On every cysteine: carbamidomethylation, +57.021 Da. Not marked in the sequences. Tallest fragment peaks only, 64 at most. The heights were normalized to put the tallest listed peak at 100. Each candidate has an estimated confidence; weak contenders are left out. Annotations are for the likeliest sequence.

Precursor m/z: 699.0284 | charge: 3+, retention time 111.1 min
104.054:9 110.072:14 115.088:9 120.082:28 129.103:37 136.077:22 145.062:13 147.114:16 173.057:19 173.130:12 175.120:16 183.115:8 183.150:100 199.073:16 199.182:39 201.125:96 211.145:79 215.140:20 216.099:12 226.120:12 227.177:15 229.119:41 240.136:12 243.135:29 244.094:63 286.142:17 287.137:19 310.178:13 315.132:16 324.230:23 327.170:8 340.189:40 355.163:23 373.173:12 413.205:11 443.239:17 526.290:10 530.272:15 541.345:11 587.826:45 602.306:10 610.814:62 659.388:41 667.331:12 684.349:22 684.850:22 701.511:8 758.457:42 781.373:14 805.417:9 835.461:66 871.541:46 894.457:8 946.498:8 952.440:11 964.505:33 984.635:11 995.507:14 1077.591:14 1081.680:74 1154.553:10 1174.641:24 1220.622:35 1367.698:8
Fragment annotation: 175.120: y1 +R, 443.239: y4 +PNG, 530.272: y5 +S, 667.331: y6 +H, 781.373: y7 +N, 894.457: y8 +L, 995.507: y9 +T, 1220.622: y11 +PQ, 610.814: y11++, 1367.698: y12 +F, 684.349: y12++, 805.417: y14++ +EI, 229.119: b2 +DL, 286.142: b3 +G, 373.173: b4 +S, 602.306: y11-NH3++, 355.163: b4-H2O, 201.125: a2, 327.170: int PQT, 110.072: imm H, 120.082: imm F, 684.850: y12++ iso1
Shortlist:
1. DLGSIEIFPQTLNHSPNGR (99%)
Mass error: +6.7 ppm
Intensity explained: 31%
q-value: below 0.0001
From protein: Coatomer subunit beta' (SEC27, A0A1D8PPV5)
Residues: 346-364
Species: Candida albicans
Measured neutral mass: 2094.063 Da
Order not fixed by the main ion series: D1-L2, E6-I7, P9-Q10, P16-G18

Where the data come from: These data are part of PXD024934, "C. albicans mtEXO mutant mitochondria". Sample: Candida albicans. Sample details: material: isolated mitochondria; extract: FASP trypsin digest. Digestion was done with trypsin. Recorded with HCD fragmentation (instrument: LTQ Orbitrap Elite).